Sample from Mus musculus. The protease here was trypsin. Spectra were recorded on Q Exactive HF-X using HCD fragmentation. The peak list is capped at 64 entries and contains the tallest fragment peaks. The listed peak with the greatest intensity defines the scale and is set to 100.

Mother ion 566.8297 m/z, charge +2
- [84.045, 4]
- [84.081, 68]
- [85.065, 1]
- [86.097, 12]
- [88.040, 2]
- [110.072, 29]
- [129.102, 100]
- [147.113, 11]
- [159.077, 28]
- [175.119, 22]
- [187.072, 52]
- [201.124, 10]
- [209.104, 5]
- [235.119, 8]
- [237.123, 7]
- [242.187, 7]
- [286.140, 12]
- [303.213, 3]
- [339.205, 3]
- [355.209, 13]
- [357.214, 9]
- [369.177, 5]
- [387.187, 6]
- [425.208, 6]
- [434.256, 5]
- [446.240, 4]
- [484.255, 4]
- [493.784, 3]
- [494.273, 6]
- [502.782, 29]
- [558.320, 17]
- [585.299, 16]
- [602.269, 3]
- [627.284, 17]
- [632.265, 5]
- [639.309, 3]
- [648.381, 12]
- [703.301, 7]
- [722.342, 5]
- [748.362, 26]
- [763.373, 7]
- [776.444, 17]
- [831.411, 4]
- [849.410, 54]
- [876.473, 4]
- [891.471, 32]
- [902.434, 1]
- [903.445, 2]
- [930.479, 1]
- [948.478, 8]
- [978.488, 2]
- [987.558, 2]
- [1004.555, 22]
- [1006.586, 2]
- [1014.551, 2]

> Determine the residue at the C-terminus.
K (lysine).

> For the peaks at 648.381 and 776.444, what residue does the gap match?
Peak-to-peak difference 128.063; matches glutamine (Q), residue mass 128.059.

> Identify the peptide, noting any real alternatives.
KLDQTIMRK [99%]

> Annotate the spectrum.
- y1, 147.113
- y2, 303.213
- y3, 434.256
- y5, 648.381
- y6, 776.444
- y7, 891.471
- y7(2+), 446.240
- y8, 1004.555
- y8(2+), 502.782
- b2, 242.187
- b3, 357.214
- b8(2+), 493.784
- y1-H2O, 129.102
- y8-NH3(2+), 494.273
- b3-H2O, 339.205
- precursor-NH3(2+), 558.320
- immonium Q-NH3, 84.045
- immonium K-NH3, 84.081
- immonium L/I, 86.097
- immonium D, 88.040

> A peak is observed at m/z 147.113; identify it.
m/z 147.113 is y1: the last residue (K), charge 1+.